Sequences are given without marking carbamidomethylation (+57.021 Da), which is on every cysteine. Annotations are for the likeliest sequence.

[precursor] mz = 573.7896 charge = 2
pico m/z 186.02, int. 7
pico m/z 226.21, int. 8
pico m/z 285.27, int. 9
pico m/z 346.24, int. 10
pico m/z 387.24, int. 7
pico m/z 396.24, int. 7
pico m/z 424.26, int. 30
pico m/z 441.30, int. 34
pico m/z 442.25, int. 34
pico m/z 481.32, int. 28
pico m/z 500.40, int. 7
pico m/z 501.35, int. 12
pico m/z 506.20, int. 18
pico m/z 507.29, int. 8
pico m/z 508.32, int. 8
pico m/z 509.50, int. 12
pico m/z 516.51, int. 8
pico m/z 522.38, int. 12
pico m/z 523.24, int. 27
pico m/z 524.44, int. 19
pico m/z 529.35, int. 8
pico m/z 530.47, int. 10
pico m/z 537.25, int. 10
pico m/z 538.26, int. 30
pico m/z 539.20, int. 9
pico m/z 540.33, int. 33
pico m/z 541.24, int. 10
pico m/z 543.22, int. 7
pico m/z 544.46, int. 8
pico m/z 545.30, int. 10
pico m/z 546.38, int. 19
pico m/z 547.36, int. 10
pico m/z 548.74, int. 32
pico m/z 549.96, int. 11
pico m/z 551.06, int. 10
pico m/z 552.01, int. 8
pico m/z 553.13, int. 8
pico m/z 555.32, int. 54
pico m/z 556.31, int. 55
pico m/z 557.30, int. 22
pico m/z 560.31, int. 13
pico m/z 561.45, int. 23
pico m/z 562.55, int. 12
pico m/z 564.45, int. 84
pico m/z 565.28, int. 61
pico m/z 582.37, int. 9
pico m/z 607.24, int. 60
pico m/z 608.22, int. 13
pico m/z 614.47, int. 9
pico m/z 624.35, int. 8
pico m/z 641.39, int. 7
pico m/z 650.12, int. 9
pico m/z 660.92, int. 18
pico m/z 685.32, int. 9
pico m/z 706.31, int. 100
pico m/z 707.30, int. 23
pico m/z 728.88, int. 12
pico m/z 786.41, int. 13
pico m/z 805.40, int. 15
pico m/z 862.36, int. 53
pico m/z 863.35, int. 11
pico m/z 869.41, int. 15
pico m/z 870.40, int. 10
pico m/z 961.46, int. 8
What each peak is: 186.02 b_2, 285.27 b_3, 346.24 y_3, 424.26 b_5-NH3, 441.30 b_5, 481.32 y_9++, 506.20 y_4, 507.29 y_4 13C, 522.38 b_6-H2O, 523.24 b_6-NH3, 538.26 y_10++, 540.33 b_6, 541.24 b_6 13C, 564.45 p-H2O++, 607.24 y_5, 608.22 y_5 13C, 624.35 b_7-NH3, 641.39 b_7, 706.31 y_6, 707.30 y_6 13C, 805.40 y_7, 862.36 y_8, 863.35 y_8 13C, 961.46 y_9
Potential peptides:
* ANVGVVTCGNR, high
Modifications: only the fixed ones | Chemical formula: C45H79N17O16S | Monoisotopic mass: 1145.5611 Da | Error: +3.1 ppm | Intensity explained: 50%

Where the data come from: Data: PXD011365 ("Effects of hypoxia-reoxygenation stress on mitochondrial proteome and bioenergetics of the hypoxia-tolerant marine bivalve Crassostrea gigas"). Sample species: Magallana gigas. The sample: material: gill mitochondria; extract: phosphoprotein-enriched mitochondrial proteins. The proteins underwent trypsin digestion. Fragment m/z values are accurate only to about 0.5.